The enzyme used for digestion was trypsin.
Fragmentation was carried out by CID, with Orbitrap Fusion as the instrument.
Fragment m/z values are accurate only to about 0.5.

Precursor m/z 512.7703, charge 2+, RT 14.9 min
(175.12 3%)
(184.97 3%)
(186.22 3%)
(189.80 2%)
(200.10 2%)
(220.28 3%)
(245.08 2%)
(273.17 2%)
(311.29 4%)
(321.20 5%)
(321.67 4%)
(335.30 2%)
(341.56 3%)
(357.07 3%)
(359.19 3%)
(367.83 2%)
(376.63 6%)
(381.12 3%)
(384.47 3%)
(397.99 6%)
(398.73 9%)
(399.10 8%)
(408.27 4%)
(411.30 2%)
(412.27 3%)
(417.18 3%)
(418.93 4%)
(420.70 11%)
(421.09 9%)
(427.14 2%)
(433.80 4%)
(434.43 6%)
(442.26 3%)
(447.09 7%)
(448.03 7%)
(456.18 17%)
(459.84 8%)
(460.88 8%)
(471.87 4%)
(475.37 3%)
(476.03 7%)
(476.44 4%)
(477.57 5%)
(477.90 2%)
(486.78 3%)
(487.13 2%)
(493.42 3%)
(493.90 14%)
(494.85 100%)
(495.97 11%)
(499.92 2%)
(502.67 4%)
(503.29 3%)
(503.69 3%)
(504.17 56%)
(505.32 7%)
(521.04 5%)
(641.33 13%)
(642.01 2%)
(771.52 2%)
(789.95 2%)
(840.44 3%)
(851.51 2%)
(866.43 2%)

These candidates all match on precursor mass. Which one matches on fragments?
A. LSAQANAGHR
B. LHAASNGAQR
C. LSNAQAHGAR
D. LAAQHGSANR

Option D.

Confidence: 0.99
Matched peaks:
mz,ion
175.12,y1
184.97,b2
420.70,y8(2+)
447.09,y4
456.18,y9(2+)
487.13,y5-NH3
504.17,y5
505.32,y5 13C
641.33,y6
840.44,y8